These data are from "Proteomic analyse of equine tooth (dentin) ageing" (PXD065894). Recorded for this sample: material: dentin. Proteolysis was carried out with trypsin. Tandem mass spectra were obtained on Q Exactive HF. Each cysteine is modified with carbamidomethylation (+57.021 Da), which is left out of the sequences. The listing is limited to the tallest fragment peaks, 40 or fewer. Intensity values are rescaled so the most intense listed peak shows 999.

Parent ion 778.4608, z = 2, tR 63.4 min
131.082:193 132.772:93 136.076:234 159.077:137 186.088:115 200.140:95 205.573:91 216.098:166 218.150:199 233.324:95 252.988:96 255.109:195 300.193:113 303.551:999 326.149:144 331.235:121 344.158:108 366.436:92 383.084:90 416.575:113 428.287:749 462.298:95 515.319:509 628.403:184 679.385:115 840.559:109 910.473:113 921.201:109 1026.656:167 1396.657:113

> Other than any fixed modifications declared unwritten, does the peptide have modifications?
No reportable modification.

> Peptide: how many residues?
Length: 17 residues.

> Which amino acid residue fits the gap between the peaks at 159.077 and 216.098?
The interval measures 57.021 and matches glycine (G), residue mass 57.021.

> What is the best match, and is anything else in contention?
SAGGASVSVLVLSPLAK
Assignment confidence: 0.99
Alternative assignments: none in contention

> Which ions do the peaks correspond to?
131.08: a2, 159.08: b2, 186.09: int(AGG), 200.14: y2-H2O, 216.10: b3, 218.15: y2, 255.11: b4-H2O, 300.19: int(SVL), 326.15: b5-H2O, 331.24: y3, 344.16: b5, 428.29: y4, 515.32: y5, 628.40: y6, 840.56: y8, 1026.66: y10